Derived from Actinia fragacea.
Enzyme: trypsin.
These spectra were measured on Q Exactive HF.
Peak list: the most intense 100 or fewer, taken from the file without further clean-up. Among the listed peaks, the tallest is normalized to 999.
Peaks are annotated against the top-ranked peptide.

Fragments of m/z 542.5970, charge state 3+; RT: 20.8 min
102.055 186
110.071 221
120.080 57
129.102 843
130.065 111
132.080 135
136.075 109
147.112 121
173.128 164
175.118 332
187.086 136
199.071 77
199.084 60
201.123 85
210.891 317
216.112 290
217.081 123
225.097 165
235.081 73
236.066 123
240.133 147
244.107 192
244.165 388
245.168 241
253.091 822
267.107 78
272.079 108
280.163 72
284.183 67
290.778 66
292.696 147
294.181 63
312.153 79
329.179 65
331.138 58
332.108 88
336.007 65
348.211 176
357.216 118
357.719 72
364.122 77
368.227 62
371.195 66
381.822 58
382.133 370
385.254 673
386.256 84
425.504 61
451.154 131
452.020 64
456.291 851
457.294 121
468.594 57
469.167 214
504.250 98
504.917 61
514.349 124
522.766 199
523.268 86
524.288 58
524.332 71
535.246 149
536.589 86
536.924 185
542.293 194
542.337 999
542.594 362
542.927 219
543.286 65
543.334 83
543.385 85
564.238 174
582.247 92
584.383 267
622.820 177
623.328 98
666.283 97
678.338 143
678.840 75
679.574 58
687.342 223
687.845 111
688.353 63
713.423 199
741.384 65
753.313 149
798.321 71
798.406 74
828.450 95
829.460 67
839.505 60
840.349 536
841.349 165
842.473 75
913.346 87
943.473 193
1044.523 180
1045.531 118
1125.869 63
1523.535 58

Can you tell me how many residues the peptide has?
14 residues.

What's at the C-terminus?
Arginine (R)

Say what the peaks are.
102.06 [imm(E)], 110.07 [imm(H)], 173.13 [SI-CO internal], 175.12 [y1], 199.07 [ES-H2O internal], 201.12 [SI internal], 217.08 [ES internal], 225.10 [a2], 235.08 [b2-H2O], 253.09 [b2], 267.11 [HE internal], 284.18 [y5-NH3(2+)], 292.70 [y5(2+)], 329.18 [EKA internal], 332.11 [TDD internal], 348.21 [y6-H2O(2+)], 357.22 [y6(2+)], 357.72 [y6(2+) 13C], 364.12 [b3-H2O], 368.23 [y3-NH3], 382.13 [b3], 385.25 [y3], 386.26 [y3 13C], 451.15 [b4-H2O], 456.29 [y4], 457.29 [y4 13C], 469.17 [b4], 504.25 [y13(3+)], 522.77 [y9(2+)], 523.27 [y9(2+) 13C], 536.59 [p-H2O(3+)], 536.92 [p-NH3(3+)], 542.59 [p(3+)], 542.93 [p(3+) 13C], 564.24 [b5-H2O], 582.25 [b5], 584.38 [y5], 622.82 [y11(2+)], 623.33 [y11(2+) 13C], 678.34 [y12-H2O(2+)], 678.84 [y12-H2O(2+) 13C], 687.34 [y12(2+)], 687.85 [y12(2+) 13C], 688.35 [y12(2+) 13C2], 713.42 [y6], 798.32 [b7], 828.45 [y7], 829.46 [y7 13C], 913.35 [b8], 943.47 [y8], 1044.52 [y9], 1045.53 [y9 13C]

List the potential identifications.
1. DHESITDDEKAPLR - 99%